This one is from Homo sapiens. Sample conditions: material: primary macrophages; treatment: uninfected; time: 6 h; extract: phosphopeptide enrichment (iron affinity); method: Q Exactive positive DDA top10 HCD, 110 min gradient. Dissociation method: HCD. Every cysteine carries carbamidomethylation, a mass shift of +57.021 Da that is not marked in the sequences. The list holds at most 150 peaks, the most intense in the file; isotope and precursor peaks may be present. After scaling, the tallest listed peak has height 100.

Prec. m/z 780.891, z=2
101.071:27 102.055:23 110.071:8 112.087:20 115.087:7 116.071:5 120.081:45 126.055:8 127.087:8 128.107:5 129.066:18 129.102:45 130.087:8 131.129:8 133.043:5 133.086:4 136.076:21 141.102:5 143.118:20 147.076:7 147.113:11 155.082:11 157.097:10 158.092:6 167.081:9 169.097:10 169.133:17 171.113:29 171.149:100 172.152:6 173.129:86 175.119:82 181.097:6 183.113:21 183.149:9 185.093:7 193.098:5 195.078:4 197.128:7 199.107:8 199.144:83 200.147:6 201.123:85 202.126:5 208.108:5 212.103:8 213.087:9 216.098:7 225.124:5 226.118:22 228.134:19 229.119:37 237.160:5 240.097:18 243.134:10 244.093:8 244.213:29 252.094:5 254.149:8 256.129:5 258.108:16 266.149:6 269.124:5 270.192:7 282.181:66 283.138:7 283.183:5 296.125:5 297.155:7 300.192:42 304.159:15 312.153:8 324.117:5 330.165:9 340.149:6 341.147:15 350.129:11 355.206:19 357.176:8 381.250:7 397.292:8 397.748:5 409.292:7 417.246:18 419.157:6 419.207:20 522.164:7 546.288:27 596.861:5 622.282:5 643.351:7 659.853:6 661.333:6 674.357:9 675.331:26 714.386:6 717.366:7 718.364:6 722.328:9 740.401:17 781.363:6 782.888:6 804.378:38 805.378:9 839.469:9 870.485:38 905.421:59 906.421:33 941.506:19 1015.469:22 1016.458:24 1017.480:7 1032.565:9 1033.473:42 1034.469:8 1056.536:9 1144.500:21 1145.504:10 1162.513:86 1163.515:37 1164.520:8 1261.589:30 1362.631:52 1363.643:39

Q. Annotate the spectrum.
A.
m/z 175.119: y1 +R
m/z 304.159: y2 +E
m/z 417.246: y3 +L
m/z 546.288: y4 +E
m/z 675.331: y5 +E
m/z 804.378: y6 +E
m/z 905.421: y7 +T
m/z 1033.473: y8 +Q
m/z 1162.513: y9 +E
m/z 1261.589: y10 +V
m/z 1362.631: y11 +T
m/z 199.144: b2 +VV
m/z 300.192: b3 +T
m/z 158.092: y1-NH3
m/z 1015.469: y8-H2O
m/z 1016.458: y8-NH3
m/z 282.181: b3-H2O
m/z 381.250: b4-H2O
m/z 171.149: a2
m/z 173.129: internal VT-CO
m/z 183.113: internal VT-H2O
m/z 201.123: internal VT
m/z 225.124: internal EL-H2O
m/z 229.119: internal VE
m/z 240.097: internal EQ-H2O
m/z 243.134: internal EL
m/z 258.108: internal EQ
m/z 312.153: internal TVE-H2O
m/z 330.165: internal TVE
m/z 357.176: internal VEQ
m/z 101.071: imm(Q)
m/z 102.055: imm(E)
m/z 112.087: imm(R-NH3)
m/z 172.152: a2 M+1
m/z 200.147: b2 M+1
m/z 202.126: internal VT M+1
m/z 283.183: b3-H2O M+1
m/z 805.378: y6 M+1
m/z 906.421: y7 M+1
m/z 1034.469: y8 M+1
m/z 1163.515: y9 M+1
m/z 1164.520: y9 M+2
m/z 1363.643: y11 M+1

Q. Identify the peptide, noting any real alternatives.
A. VVTVEQTEEELER
Est. probability: 0.99
Next best: n/a

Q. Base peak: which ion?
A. The identity of the m/z 171.149 peak is a2: the first 2 residues (VV), charge 1+, minus CO.

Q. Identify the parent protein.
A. Serine palmitoyltransferase 1 (SPTLC1, O15269), residues 447 to 459.

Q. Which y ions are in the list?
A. y1, y2, y3, y4, y5, y6, y7, y8, y9, y10 and y11.